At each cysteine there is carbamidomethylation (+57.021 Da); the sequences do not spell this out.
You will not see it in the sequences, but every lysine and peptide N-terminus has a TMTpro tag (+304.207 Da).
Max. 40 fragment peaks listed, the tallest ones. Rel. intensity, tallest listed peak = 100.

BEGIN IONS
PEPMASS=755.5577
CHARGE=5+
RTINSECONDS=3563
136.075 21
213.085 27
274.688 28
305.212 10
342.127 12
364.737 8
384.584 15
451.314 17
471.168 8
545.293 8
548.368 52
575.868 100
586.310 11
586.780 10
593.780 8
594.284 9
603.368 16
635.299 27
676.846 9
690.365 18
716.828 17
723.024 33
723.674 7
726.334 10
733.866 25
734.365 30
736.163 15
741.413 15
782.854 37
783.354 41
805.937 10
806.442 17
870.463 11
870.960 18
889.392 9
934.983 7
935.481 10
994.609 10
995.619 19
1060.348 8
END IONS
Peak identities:
* 451.314 = y1
* 548.368 = y2
* 274.688 = y2 2+
* 575.868 = y7 2+
* 741.413 = y10 2+
* 805.937 = y11 2+
* 870.463 = y12 2+
* 934.983 = y13 2+
* 593.780 = b7 2+
* 782.854 = b10 2+
* 364.737 = b4-H3PO4 2+
* 635.299 = b8-H2O 2+
* 676.846 = b9-H3PO4 2+
* 716.828 = b9-H2O 2+
* 733.866 = b10-H3PO4 2+
* 213.085 = internal PD
* 342.127 = internal PDE
* 471.168 = internal PDEE
* 603.368 = internal PRVIH
* 136.075 = immonium Y
* 305.212 = intact tag
* 594.284 = b7 2+ isotope
* 734.365 = b10-H3PO4 2+ isotope
* 783.354 = b10 2+ isotope
* 806.442 = y11 2+ isotope
* 870.960 = y12 2+ isotope
* 935.481 = y13 2+ isotope
Likeliest peptide: RVS[Phospho]VCAETYNPDEEEEDTDPRVIHPK [very likely]
Modifications: phosphorylation on S3 | Monoisotopic mass: 3772.7901 Da | Share of listed intensity explained: 77% | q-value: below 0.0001

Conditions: Organisms in this study: Homo sapiens and Bos taurus. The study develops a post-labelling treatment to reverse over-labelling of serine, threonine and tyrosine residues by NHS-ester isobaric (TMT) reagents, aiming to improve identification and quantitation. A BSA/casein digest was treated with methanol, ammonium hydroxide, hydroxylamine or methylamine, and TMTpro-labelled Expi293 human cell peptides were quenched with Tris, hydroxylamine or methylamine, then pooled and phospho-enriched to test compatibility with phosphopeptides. Protein cleavage by trypsin. Fragmentation by HCD; spectra measured on Orbitrap Ascend.